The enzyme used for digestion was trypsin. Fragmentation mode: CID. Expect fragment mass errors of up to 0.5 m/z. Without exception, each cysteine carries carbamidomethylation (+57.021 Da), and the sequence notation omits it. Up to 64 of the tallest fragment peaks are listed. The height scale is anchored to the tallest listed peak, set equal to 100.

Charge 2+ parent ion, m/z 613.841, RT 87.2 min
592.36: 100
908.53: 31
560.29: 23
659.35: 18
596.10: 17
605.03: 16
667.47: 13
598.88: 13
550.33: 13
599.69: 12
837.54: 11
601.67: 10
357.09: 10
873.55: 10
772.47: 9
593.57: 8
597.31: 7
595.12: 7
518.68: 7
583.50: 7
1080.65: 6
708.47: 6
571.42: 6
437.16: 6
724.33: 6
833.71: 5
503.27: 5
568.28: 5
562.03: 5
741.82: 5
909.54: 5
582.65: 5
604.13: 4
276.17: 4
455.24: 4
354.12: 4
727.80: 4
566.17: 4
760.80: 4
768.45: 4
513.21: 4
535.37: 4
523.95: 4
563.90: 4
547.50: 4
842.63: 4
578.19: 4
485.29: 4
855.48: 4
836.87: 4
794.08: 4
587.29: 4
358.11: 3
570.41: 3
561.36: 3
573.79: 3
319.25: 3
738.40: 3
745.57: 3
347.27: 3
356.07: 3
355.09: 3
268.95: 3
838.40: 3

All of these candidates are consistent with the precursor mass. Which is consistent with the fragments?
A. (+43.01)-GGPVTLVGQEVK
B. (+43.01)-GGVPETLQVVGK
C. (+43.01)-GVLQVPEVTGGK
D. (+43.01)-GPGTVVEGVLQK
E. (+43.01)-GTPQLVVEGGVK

Chosen: A ((+43.01)-GGPVTLVGQEVK). Matching b and y ions: 14 for A, 7 for B, 2 for C, 5 for D and 4 for E.

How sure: good, 90%
Peak annotations: b4 = 354.12, b5 = 455.24, y4-H2O = 485.29, y4 = 503.27, y10++ = 535.37, b6-H2O = 550.33, y5 = 560.29, y5 isotope = 561.36, b6 = 568.28, precursor-H2O++ = 605.03, y6 = 659.35, b7 = 667.47, b8 = 724.33, y7 = 772.47, y8-H2O = 855.48, y8 = 873.55, b11 = 1080.65